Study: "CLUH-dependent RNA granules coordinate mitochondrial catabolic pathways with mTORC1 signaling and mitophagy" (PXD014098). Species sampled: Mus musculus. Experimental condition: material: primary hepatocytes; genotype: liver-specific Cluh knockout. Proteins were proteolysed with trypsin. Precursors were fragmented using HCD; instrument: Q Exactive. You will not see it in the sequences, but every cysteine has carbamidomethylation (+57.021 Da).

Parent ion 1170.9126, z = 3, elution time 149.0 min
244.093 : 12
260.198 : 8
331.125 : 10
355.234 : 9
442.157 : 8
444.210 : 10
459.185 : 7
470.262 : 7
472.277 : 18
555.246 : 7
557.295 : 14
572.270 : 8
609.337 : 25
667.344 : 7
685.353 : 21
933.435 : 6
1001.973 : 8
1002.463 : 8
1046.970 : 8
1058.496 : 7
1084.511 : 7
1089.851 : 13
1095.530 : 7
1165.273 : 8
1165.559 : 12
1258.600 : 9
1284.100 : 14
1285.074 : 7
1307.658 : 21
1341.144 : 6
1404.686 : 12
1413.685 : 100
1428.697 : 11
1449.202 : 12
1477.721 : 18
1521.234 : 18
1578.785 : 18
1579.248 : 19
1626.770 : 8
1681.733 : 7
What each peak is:
| m/z | ion |
|---|---|
| 260.198 | y2 +IK |
| 472.277 | y4 +PD |
| 609.337 | y5 +H |
| 1258.600 | y10 |
| 1428.697 | y12 +AV |
| 933.435 | y16 2+ |
| 1001.973 | y17 2+ +H |
| 1058.496 | y18 2+ +I |
| 1307.658 | y23 2+ |
| 1413.685 | y25 2+ +PD |
| 1449.202 | y26 2+ +A |
| 1477.721 | y27 2+ +G |
| 1521.234 | y28 2+ +S |
| 355.234 | b3 +LLQ |
| 470.262 | b4 +D |
| 557.295 | b5 +S |
| 685.353 | b7 +GA |
| 1404.686 | y25-H2O 2+ |
| 667.344 | b7-H2O |
| 244.093 | internal QD |
| 331.125 | internal QDS |
| 444.210 | internal LQDS |
Proposed sequence: LLQDSGAPDGTLNIIHGQHDAVNFICDHPDIK
Confidence: strong
Formula: C152H236N44O50S
Monoisotopic mass: 3509.6998 Da
Explained intensity: 68%
Cleavages seen: 14 of 31
Source protein: Methylmalonate-semialdehyde/malonate-semialdehyde dehydrogenase [acylating], mitochondrial (Aldh6a1, Q9EQ20)
Taxon: Mus musculus
Order taken from the database: L1-Q3, P8-D9, G10-I14, G17-D20, A21-V22, N23-D27, P29-D30, I31-K32